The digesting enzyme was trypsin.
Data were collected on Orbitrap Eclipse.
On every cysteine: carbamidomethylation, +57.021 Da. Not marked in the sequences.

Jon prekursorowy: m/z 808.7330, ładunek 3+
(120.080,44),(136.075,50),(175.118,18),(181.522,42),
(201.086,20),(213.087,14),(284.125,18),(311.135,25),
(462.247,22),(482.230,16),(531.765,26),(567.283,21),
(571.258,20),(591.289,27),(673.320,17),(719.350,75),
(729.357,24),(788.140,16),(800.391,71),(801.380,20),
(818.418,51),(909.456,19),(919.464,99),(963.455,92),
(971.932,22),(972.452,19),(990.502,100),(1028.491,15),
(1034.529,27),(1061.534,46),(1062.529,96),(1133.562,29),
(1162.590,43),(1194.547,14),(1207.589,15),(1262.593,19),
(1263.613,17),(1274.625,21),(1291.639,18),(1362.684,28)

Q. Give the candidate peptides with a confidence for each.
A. SRENLEAYVAETAATVQEWTR (0.99)

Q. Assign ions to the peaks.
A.
175.118	y1
462.247	y3
591.289	y4
719.350	y5
818.418	y6
919.464	y7
990.502	y8
1061.534	y9
1162.590	y10
1291.639	y11
729.357	b6
800.391	b7
963.455	b8
482.230	b8^2+
1062.529	b9
531.765	b9^2+
1133.562	b10
567.283	b10^2+
1262.593	b11
673.320	b12-H2O^2+
1034.529	a9
201.086	internal EA
136.075	immonium Y

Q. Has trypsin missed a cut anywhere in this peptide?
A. missed=1; after R2.

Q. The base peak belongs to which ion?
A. Ion y8 is the peak at m/z 990.502: the last 8 residues (ATVQEWTR), charge 1+.

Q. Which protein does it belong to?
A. Transmembrane protein (TGME49_237015, S8ET88), residues 150 to 170.

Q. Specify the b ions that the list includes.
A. b6, b7, b8, b9, b10 and b11.